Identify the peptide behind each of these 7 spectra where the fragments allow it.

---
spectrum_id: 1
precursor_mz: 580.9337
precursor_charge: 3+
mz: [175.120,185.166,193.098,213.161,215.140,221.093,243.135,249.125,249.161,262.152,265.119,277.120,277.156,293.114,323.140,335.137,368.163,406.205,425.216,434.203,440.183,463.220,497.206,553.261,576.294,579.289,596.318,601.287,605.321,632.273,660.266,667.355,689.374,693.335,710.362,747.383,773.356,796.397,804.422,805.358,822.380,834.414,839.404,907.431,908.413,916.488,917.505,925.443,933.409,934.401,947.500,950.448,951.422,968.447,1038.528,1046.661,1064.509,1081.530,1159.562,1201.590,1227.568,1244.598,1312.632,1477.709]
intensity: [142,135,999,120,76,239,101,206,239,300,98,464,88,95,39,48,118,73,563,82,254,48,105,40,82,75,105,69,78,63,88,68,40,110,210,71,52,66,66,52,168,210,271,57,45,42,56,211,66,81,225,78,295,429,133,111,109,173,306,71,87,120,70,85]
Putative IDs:
1. GYFEYIEENK[Carbamyl]YSR | 0.90
Protein's organism: Homo sapiens
Precursor neutral mass: 1739.779 Da
Interpreted peaks:
175.120: y1
193.098: a2
215.140: int. IE-28
221.093: b2
243.135: int. IE
249.125: int. FE-28
249.161: int. YI-28
262.152: y2
265.119: int. EY-28
277.120: int. FE
277.156: int. YI
293.114: int. EY
368.163: b3
425.216: y3
440.183: int. YFE
497.206: b4
579.289: y4-17
596.318: y4
632.273: a5
660.266: b5
693.335: y5-17
710.362: y5
773.356: b6
822.380: y6-17
839.404: y6
951.422: y7-17
968.447: y7
1064.509: y8-17
1081.530: y8
1227.568: y9-17
1244.598: y9

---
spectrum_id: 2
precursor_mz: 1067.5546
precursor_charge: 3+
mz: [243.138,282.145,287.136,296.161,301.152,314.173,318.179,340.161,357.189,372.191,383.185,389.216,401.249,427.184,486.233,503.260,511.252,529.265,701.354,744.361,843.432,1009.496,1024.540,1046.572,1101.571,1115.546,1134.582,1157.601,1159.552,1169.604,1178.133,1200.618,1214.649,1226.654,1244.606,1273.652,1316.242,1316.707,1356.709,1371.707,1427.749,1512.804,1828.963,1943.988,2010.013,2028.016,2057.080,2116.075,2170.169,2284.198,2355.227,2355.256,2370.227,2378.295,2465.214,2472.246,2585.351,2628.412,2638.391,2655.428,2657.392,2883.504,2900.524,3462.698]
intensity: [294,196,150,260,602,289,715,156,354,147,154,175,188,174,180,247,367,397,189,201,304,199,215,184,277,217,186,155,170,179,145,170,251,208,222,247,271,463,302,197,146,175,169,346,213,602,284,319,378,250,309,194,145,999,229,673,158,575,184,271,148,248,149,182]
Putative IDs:
1. ELASQPDVDGFLVGGASLKPEFVDIINAK[Carbamyl]Q | 0.40
Precursor neutral mass: 3199.642 Da
Interpreted peaks:
243.138: b2
287.136: int. ASQ
296.161: b3-18
301.152: y2-17
314.173: b3
318.179: y2
357.189: int. NAK[Carbamyl]
372.191: y3-17
389.216: y3
427.184: int. PDVD
486.233: y4-17
503.260: y4
511.252: b5-18
529.265: b5
701.354: int. PEFVDI
1024.540: y29^3
1427.749: y12-17
2472.246: b24
2585.351: b25
2883.504: b28

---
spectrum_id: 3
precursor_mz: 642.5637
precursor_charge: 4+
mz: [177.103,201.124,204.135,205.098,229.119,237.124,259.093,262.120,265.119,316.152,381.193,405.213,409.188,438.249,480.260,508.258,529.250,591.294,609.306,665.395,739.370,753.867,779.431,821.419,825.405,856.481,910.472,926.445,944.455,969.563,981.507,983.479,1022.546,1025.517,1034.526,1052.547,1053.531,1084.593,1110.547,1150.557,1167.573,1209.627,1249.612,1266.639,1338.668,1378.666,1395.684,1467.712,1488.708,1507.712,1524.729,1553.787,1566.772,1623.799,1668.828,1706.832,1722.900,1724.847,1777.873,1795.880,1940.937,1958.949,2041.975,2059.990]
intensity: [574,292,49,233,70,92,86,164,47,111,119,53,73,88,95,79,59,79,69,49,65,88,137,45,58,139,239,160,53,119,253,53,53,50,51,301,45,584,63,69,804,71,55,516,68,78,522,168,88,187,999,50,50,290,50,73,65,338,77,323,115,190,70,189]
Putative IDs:
1. GFGFVTYATVEEVDAAMNARPH[Carbamidomethyl]K | 0.45
2. GFGFVTYATVEEVDAAMNARPHK[Carbamidomethyl] | 0.30
The peaks do not settle the modification site.
Precursor neutral mass: 2566.226 Da
Interpreted peaks under the best match:
177.103: a2
201.124: int. VT
205.098: b2
229.119: int. VE
237.124: int. TY-28
259.093: int. EE
262.120: b3
265.119: int. TY
381.193: a4
405.213: int. GFVT
409.188: b4
438.249: y3
480.260: a5
508.258: b5
591.294: b6-18
609.306: b6
753.867: y13-18^2
779.431: y6
910.472: y7
926.445: b9-18
944.455: b9
981.507: y8
1025.517: b10-18
1052.547: y9
1150.557: y10-17
1167.573: y10
1249.612: y11-17
1266.639: y11
1378.666: y12-17
1395.684: y12
1507.712: y13-17
1524.729: y13
1623.799: y14
1706.832: y15-18
1724.847: y15
1777.873: y16-18
1795.880: y16
1940.937: y17-18
1958.949: y17
2041.975: y18-18
2059.990: y18

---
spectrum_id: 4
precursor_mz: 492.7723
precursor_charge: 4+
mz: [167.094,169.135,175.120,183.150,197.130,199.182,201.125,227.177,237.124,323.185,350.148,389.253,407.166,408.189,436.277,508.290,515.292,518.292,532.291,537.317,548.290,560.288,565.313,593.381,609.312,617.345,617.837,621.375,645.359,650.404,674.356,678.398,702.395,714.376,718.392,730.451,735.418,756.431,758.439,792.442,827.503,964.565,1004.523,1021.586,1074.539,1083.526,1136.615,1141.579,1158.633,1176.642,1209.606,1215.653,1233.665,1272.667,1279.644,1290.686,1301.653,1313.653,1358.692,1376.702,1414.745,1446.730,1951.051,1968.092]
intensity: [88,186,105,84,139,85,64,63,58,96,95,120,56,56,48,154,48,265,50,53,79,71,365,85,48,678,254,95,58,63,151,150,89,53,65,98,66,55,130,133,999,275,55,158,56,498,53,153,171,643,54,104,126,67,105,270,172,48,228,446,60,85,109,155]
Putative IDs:
1. [Carbamidomethyl]-KHLEINPDHPIVETLR | 0.40
2. K[Carbamidomethyl]HLEINPDHPIVETLR | 0.15
3. KH[Carbamidomethyl]LEINPDHPIVETLR | 0.10
4. KHLEINPD[Carbamidomethyl]HPIVETLR | 0.05
The peaks do not settle the modification site.
Precursor neutral mass: 1967.060 Da
Interpreted peaks under the best match:
175.120: y1
323.185: b2
350.148: int. PDH
389.253: y3
518.292: y4
537.317: a4
548.290: b4-17
560.288: int. PDHPI
565.313: b4
650.404: a5
678.398: b5
702.395: y12^2
730.451: y6
792.442: b6
827.503: y7
964.565: y8
1004.523: b8
1141.579: b9
1158.633: y10-18
1176.642: y10
1272.667: y11-18
1290.686: y11
1968.092: precursor

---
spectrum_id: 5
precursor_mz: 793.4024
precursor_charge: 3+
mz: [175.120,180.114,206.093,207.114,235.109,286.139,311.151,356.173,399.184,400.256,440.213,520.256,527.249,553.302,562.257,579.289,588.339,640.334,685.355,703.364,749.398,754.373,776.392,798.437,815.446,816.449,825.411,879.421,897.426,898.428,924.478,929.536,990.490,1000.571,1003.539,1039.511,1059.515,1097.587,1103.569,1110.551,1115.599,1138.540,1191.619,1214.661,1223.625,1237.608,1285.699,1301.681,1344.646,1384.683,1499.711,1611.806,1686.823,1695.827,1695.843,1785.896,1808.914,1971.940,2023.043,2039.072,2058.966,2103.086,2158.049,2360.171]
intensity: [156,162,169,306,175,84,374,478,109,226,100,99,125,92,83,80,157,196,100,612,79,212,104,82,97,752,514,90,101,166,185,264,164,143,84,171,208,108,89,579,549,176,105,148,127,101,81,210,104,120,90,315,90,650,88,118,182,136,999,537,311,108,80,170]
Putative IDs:
1. YAPTEAQLNAVDALIDSM[Carbamidomethyl]SLAK | 0.25
2. YAPTEAQLNAVDALID[Carbamidomethyl]SMSLAK | 0.10
The peaks do not settle the modification site.
Precursor neutral mass: 2377.185 Da
Interpreted peaks under the best match:
207.114: a2
235.109: b2
400.256: y4-18
553.302: y10^2
562.257: b5
1059.515: b10
1301.681: y12-18
1344.646: b13

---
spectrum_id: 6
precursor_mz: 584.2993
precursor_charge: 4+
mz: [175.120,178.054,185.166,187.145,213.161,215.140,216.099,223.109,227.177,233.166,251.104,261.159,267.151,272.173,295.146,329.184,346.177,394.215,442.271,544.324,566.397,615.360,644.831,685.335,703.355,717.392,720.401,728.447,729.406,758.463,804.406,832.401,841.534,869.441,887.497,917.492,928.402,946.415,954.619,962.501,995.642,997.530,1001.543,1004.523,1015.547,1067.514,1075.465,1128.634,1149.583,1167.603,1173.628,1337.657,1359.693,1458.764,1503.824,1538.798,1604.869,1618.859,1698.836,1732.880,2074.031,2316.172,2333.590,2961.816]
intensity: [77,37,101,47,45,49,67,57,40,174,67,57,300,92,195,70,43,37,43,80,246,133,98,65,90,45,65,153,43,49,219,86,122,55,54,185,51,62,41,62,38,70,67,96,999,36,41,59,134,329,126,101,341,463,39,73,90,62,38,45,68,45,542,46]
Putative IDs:
1. LFTFHADIC[Carbamidomethyl]TLPDTEK[Carbamidomethyl]QIK | 0.25
2. LFTFHADIC[Carbamidomethyl]TLPDTE[Carbamidomethyl]KQIK | 0.05
3. LFTFHADIC[Carbamidomethyl]TLPD[Carbamidomethyl]TEKQIK | 0.05
The peaks do not settle the modification site.
Precursor neutral mass: 2333.168 Da
Interpreted peaks under the best match:
233.166: a2
261.159: b2
804.406: a7
832.401: b7
997.530: y8-18
1015.547: y8
1128.634: y9
1167.603: precursor^2
2074.031: y17

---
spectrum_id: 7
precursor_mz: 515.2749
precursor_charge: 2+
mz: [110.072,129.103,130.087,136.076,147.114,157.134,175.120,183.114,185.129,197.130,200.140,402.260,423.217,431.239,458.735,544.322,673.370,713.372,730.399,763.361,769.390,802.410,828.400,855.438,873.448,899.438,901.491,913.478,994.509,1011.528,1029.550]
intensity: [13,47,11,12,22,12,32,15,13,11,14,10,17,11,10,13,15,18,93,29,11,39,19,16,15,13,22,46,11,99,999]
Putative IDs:
1. LADQAEARR | 0.90
Protein's organism: Homo sapiens
Precursor neutral mass: 1028.535 Da
Termini: one end was not made by the enzyme
Interpreted peaks:
157.134: a2
175.120: y1
185.129: b2
402.260: y3
423.217: y7^2
458.735: y8^2
713.372: y6-17
730.399: y6
828.400: y7-17
855.438: b8
899.438: y8-17
1029.550: precursor

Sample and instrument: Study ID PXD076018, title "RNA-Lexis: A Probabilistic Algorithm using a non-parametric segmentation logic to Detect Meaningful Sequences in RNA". The sample is from Homo sapiens. Proteolysis was carried out with trypsin. What were the spectra measured on? Orbitrap Exploris 480. Multiply charged fragments may be listed at their singly charged m/z, since the data were charge-deconvoluted.